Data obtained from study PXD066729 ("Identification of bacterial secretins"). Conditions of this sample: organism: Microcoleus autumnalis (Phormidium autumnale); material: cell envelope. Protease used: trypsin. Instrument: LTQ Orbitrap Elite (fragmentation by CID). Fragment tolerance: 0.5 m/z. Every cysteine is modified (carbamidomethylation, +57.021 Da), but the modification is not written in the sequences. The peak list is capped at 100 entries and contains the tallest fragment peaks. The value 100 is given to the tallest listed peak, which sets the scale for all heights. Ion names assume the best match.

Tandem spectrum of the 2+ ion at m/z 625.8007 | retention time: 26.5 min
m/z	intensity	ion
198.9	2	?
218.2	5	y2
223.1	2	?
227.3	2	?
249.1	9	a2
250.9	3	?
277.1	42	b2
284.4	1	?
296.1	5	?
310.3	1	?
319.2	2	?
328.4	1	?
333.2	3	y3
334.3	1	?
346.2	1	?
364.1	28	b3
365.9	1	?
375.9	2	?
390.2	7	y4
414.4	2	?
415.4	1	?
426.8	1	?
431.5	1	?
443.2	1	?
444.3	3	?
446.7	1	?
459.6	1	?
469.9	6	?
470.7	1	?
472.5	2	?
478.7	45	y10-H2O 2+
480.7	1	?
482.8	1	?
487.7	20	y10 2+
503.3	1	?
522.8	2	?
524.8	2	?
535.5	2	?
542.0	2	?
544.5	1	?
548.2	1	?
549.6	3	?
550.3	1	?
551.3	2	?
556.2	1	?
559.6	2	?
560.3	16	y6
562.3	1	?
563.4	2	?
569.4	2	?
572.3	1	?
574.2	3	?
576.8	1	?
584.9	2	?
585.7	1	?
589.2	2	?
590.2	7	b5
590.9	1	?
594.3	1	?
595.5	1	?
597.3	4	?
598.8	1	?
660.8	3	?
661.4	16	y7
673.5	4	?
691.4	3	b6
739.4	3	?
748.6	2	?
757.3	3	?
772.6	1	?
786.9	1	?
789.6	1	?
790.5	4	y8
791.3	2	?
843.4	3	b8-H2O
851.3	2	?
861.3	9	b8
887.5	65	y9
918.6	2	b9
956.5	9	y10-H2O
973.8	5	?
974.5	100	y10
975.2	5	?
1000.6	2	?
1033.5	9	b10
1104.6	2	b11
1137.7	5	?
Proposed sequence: LM(diox)SPETGLGDAK - strong
Elemental formula: C51H87N13O21S; Error: +0.7 ppm; Matched intensity: 75%; Cleavages seen: 9 of 11; Neutral mass: 1249.587 Da; Order not shown by the fragments: L1-M2, G7-L8